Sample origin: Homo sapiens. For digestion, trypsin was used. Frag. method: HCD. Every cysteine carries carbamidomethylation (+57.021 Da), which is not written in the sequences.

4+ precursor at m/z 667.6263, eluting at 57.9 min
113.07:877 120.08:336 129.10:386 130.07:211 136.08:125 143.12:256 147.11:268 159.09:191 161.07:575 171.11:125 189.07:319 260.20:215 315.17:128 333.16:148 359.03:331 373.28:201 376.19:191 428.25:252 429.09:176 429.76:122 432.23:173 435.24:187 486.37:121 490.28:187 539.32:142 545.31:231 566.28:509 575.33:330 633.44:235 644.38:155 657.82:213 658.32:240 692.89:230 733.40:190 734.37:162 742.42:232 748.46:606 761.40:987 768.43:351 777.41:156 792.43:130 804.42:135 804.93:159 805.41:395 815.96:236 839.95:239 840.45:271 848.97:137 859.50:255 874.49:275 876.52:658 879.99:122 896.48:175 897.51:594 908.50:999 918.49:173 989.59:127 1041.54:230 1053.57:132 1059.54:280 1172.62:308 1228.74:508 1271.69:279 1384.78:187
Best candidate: DAKIFWIPLSHMPAALQDFLLLK
Estimated confidence: almost certain, 99%
Lower-ranked matches: -
PTMs: none
Formula: C129H199N29O30S
Source protein: Dehydrogenase/reductase SDR family member 9 (DHRS9, Q9BPW9)
Organism: Homo sapiens
Identified fragments: 120.08: imm F, 129.10: y1-18, 147.11: y1, 159.09: imm W, 260.20: y2, 315.17: b3, 373.28: y3, 376.19: internal DFL, 428.25: b4, 429.76: y7-18^2+, 435.24: internal PLSH, 486.37: y4, 566.28: internal PLSHM, 633.44: y5, 748.46: y6, 761.40: b6, 804.42: b14^2+, 804.93: b14^2+ isotope, 839.95: b15^2+, 840.45: b15^2+ isotope, 848.97: y15^2+, 859.50: y7-17, 874.49: b7, 876.52: y7, 897.51: y16^2+, 1228.74: y11